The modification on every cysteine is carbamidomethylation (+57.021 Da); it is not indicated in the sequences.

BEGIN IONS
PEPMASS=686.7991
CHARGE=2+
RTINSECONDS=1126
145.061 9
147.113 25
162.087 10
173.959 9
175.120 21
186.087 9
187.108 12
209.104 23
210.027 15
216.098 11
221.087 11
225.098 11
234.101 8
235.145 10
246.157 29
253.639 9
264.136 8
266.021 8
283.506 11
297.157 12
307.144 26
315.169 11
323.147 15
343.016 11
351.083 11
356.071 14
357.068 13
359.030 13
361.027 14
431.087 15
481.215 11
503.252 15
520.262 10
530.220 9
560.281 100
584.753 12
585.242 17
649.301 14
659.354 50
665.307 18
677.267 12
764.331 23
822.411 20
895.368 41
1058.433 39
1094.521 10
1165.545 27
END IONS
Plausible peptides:
1) VSQYMDENVCK (confidence 0.99)
Mods: only the fixed ones | Molecular formula: C56H89N15O21S2 | Precursor mass error: +2.7 ppm | Explained intensity: 29% | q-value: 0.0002
Assignments:
147.113,y1 +K
307.144,y2 +C
520.262,y4 +NV
649.301,y5 +E
764.331,y6 +D
895.368,y7 +M
1058.433,y8 +Y
187.108,b2 +VS
315.169,b3 +Q
584.753,y9-H2O++
585.242,y9-NH3++
297.157,b3-H2O

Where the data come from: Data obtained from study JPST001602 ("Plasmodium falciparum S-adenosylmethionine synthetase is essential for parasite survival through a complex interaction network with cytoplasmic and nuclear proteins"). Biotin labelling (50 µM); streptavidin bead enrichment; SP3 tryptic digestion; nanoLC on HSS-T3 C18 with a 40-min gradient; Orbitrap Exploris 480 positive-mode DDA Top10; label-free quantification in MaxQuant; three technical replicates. For digestion, trypsin was used. Frag. method: HCD.